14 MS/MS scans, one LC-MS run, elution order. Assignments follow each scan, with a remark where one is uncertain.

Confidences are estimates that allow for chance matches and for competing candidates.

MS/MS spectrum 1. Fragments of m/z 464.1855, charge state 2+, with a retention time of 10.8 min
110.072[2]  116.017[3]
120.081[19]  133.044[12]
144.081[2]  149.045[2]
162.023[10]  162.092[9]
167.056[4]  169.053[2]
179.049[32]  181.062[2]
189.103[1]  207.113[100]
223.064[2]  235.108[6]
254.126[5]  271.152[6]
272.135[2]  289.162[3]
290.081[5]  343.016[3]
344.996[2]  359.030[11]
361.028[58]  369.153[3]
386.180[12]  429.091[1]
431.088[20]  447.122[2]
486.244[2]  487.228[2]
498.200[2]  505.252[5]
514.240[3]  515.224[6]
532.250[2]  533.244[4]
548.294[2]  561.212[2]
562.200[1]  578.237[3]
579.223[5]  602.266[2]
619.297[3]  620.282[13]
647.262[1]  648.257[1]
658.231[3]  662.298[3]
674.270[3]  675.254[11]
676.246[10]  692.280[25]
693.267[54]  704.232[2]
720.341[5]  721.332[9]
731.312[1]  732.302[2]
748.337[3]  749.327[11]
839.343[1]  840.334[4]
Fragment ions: 120.081 Imm-F | 133.044 Imm-C(cam) | 179.049 y1 | 207.113 a2 | 235.108 b2 | 271.152 internal-NR | 272.135 internal-RN(deam) | 290.081 y2-H2O | 386.180 internal-NRN(deam) | 505.252 b4 | 515.224 internal-NRN(deam)E | 561.212 y4-H2O | 562.200 y4-NH3 | 579.223 y4 | 602.266 b5-H2O | 620.282 b5 | 675.254 y5-H2O | 676.246 y5-NH3 | 693.267 y5 | 721.332 a6 | 731.312 b6-H2O | 732.302 b6-NH3 | 749.327 b6 | 840.334 y6
Candidate: SFNRN(deam)EC(cam)
Probability correct: 0.95
Competing matches: SFN(deam)RNEC(cam) (0.05)
Mods: deamidation on N5 and carbamidomethylation on C7 | Theoretical neutral mass: 926.3552 Da

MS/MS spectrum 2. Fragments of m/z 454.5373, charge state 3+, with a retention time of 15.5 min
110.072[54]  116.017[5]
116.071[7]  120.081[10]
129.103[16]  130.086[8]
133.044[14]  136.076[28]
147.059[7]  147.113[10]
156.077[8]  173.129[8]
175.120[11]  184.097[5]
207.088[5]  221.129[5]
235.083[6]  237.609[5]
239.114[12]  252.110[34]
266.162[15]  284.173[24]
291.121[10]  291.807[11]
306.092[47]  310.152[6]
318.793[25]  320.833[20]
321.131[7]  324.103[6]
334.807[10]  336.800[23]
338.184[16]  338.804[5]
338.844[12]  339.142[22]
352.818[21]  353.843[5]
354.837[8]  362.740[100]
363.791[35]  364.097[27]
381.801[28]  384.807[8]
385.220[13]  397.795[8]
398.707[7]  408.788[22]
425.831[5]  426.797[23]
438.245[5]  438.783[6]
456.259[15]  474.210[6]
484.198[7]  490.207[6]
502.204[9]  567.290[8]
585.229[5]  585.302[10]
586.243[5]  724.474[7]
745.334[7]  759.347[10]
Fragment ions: 110.072 Imm-H | 129.103 y1-H2O | 130.086 y1-NH3 | 133.044 Imm-C(cam) | 136.076 Imm-Y | 147.113 y1 | 235.083 b2-NH3 | 252.110 b2 | 266.162 y2-H2O | 284.173 y2 | 310.152 internal-ATH | 321.131 b3-H2O | 339.142 b3 | 385.220 y3 | 438.245 y4-H2O | 456.259 y4 | 474.210 a4 | 484.198 b4-H2O | 502.204 b4 | 759.347 y6
Candidate: HNSYTC(cam)E(me)ATHK
Probability correct: 0.35
Competing matches: other (0.65)

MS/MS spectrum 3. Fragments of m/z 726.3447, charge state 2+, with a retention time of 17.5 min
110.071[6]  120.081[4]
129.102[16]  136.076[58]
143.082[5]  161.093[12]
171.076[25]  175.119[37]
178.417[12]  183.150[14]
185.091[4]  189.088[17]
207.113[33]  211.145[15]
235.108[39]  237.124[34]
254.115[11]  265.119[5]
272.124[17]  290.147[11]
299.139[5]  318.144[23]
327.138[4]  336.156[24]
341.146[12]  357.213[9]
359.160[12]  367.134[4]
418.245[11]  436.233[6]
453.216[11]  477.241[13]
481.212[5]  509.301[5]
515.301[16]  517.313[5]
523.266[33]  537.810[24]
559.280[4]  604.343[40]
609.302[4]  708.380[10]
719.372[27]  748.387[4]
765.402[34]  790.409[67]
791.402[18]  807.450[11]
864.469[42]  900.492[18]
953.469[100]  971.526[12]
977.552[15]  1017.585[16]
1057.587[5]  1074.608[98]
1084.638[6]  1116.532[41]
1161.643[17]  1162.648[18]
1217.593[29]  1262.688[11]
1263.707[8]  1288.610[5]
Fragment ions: 136.076 Imm-Y | 175.119 y1 | 207.113 a2 | 235.108 b2 | 237.124 internal-TY-CO | 265.119 internal-TY | 290.147 y2 | 299.139 internal-YY-CO | 318.144 b3-H2O | 327.138 internal-YY | 336.156 b3 | 418.245 y3 | 477.241 y8(2+) | 481.212 b4-H2O | 517.313 y4 | 604.343 y5 | 609.302 y10(2+) | 719.372 y6 | 790.409 y7 | 953.469 y8 | 1116.532 y9 | 1217.593 y10 | 1288.610 y11
Candidate: YATYYADSVKDR
Probability correct: 0.99
Mods: none | Theoretical neutral mass: 1450.6729 Da

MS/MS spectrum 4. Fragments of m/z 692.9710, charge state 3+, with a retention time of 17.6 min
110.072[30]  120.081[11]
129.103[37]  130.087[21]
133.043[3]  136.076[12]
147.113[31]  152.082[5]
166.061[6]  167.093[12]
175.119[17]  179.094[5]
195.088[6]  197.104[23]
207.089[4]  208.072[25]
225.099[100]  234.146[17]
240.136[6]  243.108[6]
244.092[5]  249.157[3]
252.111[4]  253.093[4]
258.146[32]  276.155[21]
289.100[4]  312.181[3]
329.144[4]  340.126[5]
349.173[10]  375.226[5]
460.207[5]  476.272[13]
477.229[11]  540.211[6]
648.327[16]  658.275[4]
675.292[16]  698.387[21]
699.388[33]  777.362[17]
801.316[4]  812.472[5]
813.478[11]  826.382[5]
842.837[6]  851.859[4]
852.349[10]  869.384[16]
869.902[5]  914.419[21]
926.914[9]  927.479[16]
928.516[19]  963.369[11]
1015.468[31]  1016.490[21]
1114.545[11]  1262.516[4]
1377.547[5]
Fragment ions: 110.072 Imm-H | 120.081 Imm-F | 129.103 y1-H2O | 130.087 y1-NH3 | 133.043 Imm-C(cam) | 147.113 y1 | 197.104 a2 | 207.089 b2-H2O | 225.099 b2 | 253.093 internal-HN(deam) | 258.146 y2-H2O | 276.155 y2 | 289.100 internal-C(cam)Q | 340.126 b3 | 375.226 y3 | 476.272 y4 | 648.327 y6 | 777.362 y7 | 801.316 b14(2+) | 842.837 b15-H2O(2+) | 869.384 y15(2+) | 914.419 y8 | 926.914 y16(2+) | 963.369 b8 | 1015.468 y9 | 1114.545 y10
Candidate: SHN(deam)SFTC(cam)QVTHEGDTVEK
Probability correct: 0.98
Mods: deamidation on N3 and carbamidomethylation on C7 | Theoretical neutral mass: 2075.8854 Da

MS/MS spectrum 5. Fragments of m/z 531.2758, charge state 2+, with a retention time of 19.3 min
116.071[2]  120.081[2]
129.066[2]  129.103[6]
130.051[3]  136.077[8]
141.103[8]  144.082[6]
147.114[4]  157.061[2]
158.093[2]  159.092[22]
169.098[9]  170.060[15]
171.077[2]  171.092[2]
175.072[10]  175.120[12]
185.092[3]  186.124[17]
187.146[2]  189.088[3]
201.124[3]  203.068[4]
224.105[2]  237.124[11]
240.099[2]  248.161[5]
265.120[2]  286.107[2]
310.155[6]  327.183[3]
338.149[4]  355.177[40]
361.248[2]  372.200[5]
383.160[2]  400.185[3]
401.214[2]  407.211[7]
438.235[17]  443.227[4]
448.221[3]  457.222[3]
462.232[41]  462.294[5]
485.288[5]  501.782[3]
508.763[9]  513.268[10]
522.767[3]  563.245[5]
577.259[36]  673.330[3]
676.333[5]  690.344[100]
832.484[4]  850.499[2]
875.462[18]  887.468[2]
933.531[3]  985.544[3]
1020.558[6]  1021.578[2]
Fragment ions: nothing assigned
Candidate: unknown

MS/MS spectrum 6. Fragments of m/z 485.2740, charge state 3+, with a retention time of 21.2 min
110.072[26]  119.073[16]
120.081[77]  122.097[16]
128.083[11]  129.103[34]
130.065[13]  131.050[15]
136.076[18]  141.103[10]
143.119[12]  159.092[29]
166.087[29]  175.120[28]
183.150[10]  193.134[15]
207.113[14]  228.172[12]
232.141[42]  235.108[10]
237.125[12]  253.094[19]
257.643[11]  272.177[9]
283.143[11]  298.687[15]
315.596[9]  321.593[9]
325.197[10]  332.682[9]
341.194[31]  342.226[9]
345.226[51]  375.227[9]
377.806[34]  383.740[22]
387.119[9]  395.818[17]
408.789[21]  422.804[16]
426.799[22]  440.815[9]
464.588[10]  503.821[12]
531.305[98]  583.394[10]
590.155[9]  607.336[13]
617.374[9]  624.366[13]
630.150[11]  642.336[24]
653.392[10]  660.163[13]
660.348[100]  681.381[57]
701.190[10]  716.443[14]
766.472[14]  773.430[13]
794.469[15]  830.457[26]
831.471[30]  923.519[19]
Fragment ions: 159.092 Imm-W | 175.120 y1 | 232.141 y2 | 257.643 y4-NH3(2+) | 283.143 internal-PGQ | 325.197 b2-NH3 | 332.682 b6-NH3(2+) | 341.194 b6(2+) | 342.226 b2 | 345.226 y3 | 531.305 y4 | 607.336 b5-NH3 | 624.366 b5 | 642.336 y5-H2O | 660.348 y5 | 681.381 b6 | 766.472 a7 | 773.430 y6 | 794.469 b7 | 830.457 y7
Candidate: (cam)-KRPGQGLEWIGR
Probability correct: 0.65
Competing matches: other (0.35)

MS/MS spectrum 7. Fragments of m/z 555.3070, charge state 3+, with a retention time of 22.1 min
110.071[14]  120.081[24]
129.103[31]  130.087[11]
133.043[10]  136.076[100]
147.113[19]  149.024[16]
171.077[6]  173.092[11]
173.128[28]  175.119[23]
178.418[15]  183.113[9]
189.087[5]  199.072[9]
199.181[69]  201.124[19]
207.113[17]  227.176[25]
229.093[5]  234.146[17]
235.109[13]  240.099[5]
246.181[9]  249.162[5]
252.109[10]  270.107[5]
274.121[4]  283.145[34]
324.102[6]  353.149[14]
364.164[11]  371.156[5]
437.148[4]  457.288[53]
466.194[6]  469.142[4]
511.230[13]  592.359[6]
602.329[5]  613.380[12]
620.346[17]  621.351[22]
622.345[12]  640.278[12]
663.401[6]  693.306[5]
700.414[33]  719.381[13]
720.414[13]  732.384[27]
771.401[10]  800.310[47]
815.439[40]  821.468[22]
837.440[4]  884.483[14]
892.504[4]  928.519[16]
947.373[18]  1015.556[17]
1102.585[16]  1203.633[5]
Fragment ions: 136.076 Imm-Y | 175.119 y1 | 199.181 a2 | 227.176 b2 | 457.288 y3 | 602.329 y11(2+) | 613.380 y5 | 700.414 y6 | 719.381 y13(2+) | 815.439 y7 | 928.519 y8 | 1015.556 y9 | 1102.585 y10 | 1203.633 y11
Candidate: LIYATSSLDSGVPK(cam)R
Probability correct: 0.75
Competing matches: other (0.25)

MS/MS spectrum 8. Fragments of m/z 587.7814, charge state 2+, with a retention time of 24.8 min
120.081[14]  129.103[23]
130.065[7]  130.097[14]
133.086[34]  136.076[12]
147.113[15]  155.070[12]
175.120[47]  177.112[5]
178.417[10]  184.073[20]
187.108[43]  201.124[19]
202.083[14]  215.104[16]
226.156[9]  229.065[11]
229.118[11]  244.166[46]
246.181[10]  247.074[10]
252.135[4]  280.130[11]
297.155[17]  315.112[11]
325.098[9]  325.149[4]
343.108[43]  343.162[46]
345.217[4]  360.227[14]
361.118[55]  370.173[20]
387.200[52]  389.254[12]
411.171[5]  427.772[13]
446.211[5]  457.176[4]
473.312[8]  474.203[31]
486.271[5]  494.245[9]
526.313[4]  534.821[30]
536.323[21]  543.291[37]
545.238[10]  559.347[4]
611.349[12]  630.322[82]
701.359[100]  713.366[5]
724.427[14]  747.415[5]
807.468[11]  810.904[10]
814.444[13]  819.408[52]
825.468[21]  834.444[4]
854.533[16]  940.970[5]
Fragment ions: 175.120 y1 | 184.073 internal-SN-H2O | 202.083 internal-SN | 229.065 b2-H2O | 247.074 b2 | 343.108 b3-H2O | 361.118 b3 | 370.173 y3-NH3 | 387.200 y3 | 446.211 a4 | 457.176 b4-NH3 | 474.203 b4 | 486.271 y4 | 543.291 y5 | 545.238 b5 | 630.322 y6 | 701.359 y7 | 814.444 y8
Candidate: (fo)-MSNLASGVPDR
Probability correct: 0.85
Competing matches: other (0.15)
Mods: formylation on the N-terminus | Theoretical neutral mass: 1173.5448 Da

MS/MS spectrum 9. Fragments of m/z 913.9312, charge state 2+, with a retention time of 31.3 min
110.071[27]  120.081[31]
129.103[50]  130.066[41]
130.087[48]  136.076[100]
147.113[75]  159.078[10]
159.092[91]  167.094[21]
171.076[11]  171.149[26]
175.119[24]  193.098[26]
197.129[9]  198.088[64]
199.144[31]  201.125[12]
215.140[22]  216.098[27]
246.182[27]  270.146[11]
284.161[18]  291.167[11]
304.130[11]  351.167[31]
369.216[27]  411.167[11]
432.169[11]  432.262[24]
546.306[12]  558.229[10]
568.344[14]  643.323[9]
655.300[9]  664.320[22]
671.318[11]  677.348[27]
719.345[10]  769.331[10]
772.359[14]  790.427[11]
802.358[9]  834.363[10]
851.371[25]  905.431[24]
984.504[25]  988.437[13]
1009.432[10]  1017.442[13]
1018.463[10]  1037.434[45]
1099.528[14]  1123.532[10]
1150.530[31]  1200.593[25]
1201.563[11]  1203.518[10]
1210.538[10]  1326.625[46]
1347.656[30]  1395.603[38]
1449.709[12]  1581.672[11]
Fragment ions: 110.071 Imm-H | 120.081 Imm-F | 129.103 y1-H2O | 130.087 y1-NH3 | 136.076 Imm-Y | 147.113 y1 | 159.078 b2 | 159.092 Imm-W | 198.088 b3-H2O | 216.098 b3 | 246.182 y2 | 432.169 internal-MNW | 432.262 y3 | 546.306 y4 | 558.229 internal-FTDH(cam) | 677.348 y5 | 790.427 y6 | 905.431 precursor-NH3(2+) | 984.504 y7 | 1037.434 b9 | 1099.528 y8 | 1150.530 b10 | 1200.593 y9 | 1347.656 y10 | 1395.603 b12 | 1581.672 b13
Candidate: ASGYTFTDH(cam)IMNWVK
Probability correct: 0.75
Competing matches: other (0.25)

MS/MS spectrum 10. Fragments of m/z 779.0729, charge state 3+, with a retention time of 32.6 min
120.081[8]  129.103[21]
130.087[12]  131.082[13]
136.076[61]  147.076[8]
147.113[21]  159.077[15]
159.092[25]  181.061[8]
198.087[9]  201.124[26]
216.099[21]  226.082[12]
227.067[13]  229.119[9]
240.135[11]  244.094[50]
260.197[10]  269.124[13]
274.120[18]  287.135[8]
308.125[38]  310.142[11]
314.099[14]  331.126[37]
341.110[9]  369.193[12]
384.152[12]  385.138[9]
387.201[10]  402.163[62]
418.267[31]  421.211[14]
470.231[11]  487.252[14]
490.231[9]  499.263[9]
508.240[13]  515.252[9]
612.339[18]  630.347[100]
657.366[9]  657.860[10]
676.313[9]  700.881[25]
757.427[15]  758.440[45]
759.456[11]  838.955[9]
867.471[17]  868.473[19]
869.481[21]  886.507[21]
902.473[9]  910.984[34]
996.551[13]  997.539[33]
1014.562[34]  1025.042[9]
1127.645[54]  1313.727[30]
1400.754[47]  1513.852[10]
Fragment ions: 129.103 y1-H2O | 130.087 y1-NH3 | 131.082 a2 | 136.076 Imm-Y | 147.113 y1 | 159.077 b2 | 159.092 Imm-W | 198.087 internal-SQ-H2O | 201.124 y4-NH3(2+) | 216.099 internal-SQ | 229.119 internal-DI | 244.094 internal-QD | 260.197 y2 | 269.124 b3-H2O | 274.120 internal-SW | 287.135 b3 | 308.125 internal-SGY | 331.126 internal-SQD | 369.193 internal-LSW-H2O | 384.152 b4-H2O | 385.138 b4-NH3 | 387.201 internal-LSW | 402.163 b4 | 418.267 y4 | 421.211 internal-ISGY | 487.252 a5 | 515.252 b5 | 612.339 y6-H2O | 630.347 y6 | 657.366 y11(2+) | 700.881 y12(2+) | 757.427 y13(2+) | 758.440 y7 | 838.955 y14(2+) | 867.471 y15(2+) | 869.481 y8-NH3 | 886.507 y8 | 902.473 y16-NH3(2+) | 910.984 y16(2+) | 996.551 y9-H2O | 997.539 y9-NH3 | 1014.562 y9 | 1025.042 y18(2+) | 1127.645 y10 | 1313.727 y11 | 1400.754 y12 | 1513.852 y13
Candidate: ASQDISGYLSWLQQKPDGTIK
Probability correct: 0.75
Competing matches: other (0.25)

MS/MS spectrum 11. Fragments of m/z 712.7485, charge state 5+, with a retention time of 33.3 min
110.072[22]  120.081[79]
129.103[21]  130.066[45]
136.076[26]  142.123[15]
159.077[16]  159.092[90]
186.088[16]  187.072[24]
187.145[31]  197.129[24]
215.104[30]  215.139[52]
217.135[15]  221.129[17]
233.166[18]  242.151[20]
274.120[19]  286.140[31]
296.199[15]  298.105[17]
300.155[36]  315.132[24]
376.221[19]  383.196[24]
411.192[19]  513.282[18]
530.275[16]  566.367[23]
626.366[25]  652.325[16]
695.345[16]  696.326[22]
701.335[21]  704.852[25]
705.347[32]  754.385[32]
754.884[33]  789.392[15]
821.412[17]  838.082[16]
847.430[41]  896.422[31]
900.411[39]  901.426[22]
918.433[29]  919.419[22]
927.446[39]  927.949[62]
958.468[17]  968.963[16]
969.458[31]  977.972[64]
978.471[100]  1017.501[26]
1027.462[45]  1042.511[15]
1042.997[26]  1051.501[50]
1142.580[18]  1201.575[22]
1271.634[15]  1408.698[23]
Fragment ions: 110.072 Imm-H | 120.081 Imm-F | 129.103 y1-H2O | 159.077 internal-GE-CO | 159.092 Imm-W | 186.088 internal-QG | 187.072 internal-GE | 187.145 a2 | 197.129 b2-H2O | 215.104 internal-VD | 215.139 b2 | 242.151 internal-LQ | 274.120 internal-SW | 296.199 b3-H2O | 300.155 internal-GEI | 315.132 internal-QGE | 376.221 y3 | 513.282 y4 | 530.275 b5 | 652.325 y16(3+) | 696.326 y11-NH3(2+) | 701.335 y17(3+) | 704.852 y11(2+) | 754.385 y12(2+) | 754.884 y12(2+) isotope | 821.412 y6 | 847.430 y14(2+) | 900.411 b8-H2O | 918.433 b8 | 927.446 y15(2+) | 927.949 y15(2+) isotope | 958.468 y7 | 968.963 y16-H2O(2+) | 969.458 y16-NH3(2+) | 977.972 y16(2+) | 978.471 y16(2+) isotope | 1042.511 y17-H2O(2+) | 1042.997 y17-NH3(2+) | 1051.501 y17(2+) | 1142.580 y9 | 1271.634 y10 | 1408.698 y11
Candidate: LTVDTDSWLQGEIFTC(cam)SVVHEALHNH(cam)HTQK
Probability correct: 0.30
Competing matches: other (0.70)

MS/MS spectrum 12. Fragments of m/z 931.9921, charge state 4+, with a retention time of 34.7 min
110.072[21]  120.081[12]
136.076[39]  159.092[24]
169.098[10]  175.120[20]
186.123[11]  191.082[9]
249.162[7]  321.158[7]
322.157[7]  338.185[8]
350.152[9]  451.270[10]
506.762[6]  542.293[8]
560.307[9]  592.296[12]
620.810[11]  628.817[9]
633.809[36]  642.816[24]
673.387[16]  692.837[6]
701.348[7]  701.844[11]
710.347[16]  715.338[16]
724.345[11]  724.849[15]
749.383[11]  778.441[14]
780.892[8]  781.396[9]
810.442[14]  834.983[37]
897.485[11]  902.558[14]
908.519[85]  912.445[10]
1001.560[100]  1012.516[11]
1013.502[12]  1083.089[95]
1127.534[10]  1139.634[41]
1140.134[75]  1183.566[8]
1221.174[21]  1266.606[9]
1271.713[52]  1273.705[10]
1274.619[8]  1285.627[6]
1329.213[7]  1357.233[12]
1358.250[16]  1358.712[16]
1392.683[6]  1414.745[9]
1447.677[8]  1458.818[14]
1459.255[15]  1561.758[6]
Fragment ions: 110.072 Imm-H | 120.081 Imm-F | 136.076 Imm-Y | 159.092 Imm-W | 175.120 y1 | 321.158 y2-NH3 | 322.157 internal-YW-CO | 338.185 y2 | 350.152 internal-YW | 451.270 y3 | 506.762 b9(2+) | 592.296 b11(2+) | 633.809 b12-H2O(2+) | 642.816 b12(2+) | 715.338 b13-H2O(2+) | 724.345 b13(2+) | 724.849 b13(2+) isotope | 778.441 y13(2+) | 780.892 b14(2+) | 781.396 b14(2+) isotope | 834.983 y14(2+) | 902.558 y7 | 908.519 y15(2+) | 1001.560 y16(2+) | 1012.516 b9 | 1083.089 y17(2+) | 1139.634 y18(2+) | 1140.134 y18(2+) isotope | 1183.566 b11 | 1221.174 y19(2+) | 1266.606 b12-H2O | 1271.713 y11 | 1357.233 y22(2+) | 1447.677 b13
Candidate: SSK(cm)SLLHSNGNTYLYWFLQRPGQSPQLLIYR
Probability correct: 0.35
Competing matches: other (0.65)

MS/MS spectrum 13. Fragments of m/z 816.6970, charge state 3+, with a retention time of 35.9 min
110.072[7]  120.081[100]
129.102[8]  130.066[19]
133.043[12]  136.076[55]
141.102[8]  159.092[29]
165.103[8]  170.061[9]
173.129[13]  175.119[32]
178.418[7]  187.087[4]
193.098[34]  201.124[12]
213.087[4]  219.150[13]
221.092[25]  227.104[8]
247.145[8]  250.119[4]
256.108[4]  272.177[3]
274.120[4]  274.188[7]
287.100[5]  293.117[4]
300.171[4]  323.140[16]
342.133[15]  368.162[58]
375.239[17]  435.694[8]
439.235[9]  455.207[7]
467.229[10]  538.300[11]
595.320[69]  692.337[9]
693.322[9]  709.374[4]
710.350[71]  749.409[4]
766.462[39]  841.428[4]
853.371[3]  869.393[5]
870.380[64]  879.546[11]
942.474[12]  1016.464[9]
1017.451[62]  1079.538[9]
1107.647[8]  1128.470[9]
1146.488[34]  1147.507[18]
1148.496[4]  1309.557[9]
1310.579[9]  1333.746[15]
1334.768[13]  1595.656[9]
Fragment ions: 120.081 Imm-F | 133.043 Imm-C(cam) | 136.076 Imm-Y | 159.092 Imm-W | 173.129 internal-SL-CO | 175.119 y1 | 193.098 a2 | 201.124 internal-SL | 219.150 internal-FV-CO | 221.092 b2 | 247.145 internal-FV | 256.108 internal-WS-H2O | 274.120 internal-WS | 274.188 y2 | 287.100 internal-GDN | 293.117 internal-YE | 368.162 b3 | 375.239 y3 | 435.694 y7(2+) | 439.235 a4 | 467.229 b4 | 538.300 y4 | 595.320 y5 | 692.337 y6-H2O | 693.322 y6-NH3 | 710.350 y6 | 870.380 y7 | 1017.451 y8 | 1128.470 y9-H2O | 1146.488 y9 | 1309.557 y10 | 1595.656 y13
Candidate: GYFVWSLGDNYEFC(cam)N(deam)GYTVR
Probability correct: 0.99
Mods: carbamidomethylation on C14 and deamidation on N15 | Theoretical neutral mass: 2447.0528 Da

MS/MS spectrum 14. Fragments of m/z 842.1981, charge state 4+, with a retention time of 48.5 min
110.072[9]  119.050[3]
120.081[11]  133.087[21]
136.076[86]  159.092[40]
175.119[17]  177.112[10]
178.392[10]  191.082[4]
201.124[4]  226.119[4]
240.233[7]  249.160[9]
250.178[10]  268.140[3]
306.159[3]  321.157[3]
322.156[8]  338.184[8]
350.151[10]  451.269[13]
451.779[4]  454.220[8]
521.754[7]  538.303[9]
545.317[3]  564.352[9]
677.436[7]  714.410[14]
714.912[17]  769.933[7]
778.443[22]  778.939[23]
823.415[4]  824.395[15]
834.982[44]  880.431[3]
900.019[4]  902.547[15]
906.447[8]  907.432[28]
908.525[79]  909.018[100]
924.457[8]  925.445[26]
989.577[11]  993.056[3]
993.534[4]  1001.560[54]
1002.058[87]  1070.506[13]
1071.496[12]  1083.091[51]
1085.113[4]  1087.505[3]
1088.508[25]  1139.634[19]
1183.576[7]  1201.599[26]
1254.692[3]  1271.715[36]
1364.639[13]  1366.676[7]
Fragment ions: 110.072 Imm-H | 120.081 Imm-F | 136.076 Imm-Y | 159.092 Imm-W | 175.119 y1 | 201.124 b2 | 226.119 internal-PQ | 321.157 y2-NH3 | 322.156 internal-YW-CO | 338.184 y2 | 350.151 internal-YW | 451.269 b4 | 451.779 y7(2+) | 454.220 b9-H2O(2+) | 538.303 b5 | 564.352 y4 | 677.436 y5 | 714.410 y12(2+) | 714.912 y12(2+) isotope | 769.933 y13-NH3(2+) | 778.443 y13(2+) | 778.939 y13(2+) isotope | 824.395 b8 | 834.982 y14(2+) | 902.547 y7 | 907.432 b9-H2O | 908.525 y15(2+) | 925.445 b9 | 989.577 y8 | 993.056 y16-NH3(2+) | 1001.560 y16(2+) | 1002.058 y16(2+) isotope | 1070.506 b10-H2O | 1083.091 y17(2+) | 1088.508 b10 | 1139.634 y18(2+) | 1183.576 b11-H2O | 1201.599 b11 | 1254.692 y11-NH3 | 1271.715 y11 | 1364.639 b12
Candidate: SLLHSN(deam)GNTYLYWFLQRPGQSPQLLIYR
Probability correct: 0.70
Competing matches: SLLHSNGN(deam)TYLYWFLQRPGQSPQLLIYR (0.20)

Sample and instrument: Protein digestion was performed with trypsin. Setup: Orbitrap Fusion Lumos, HCD.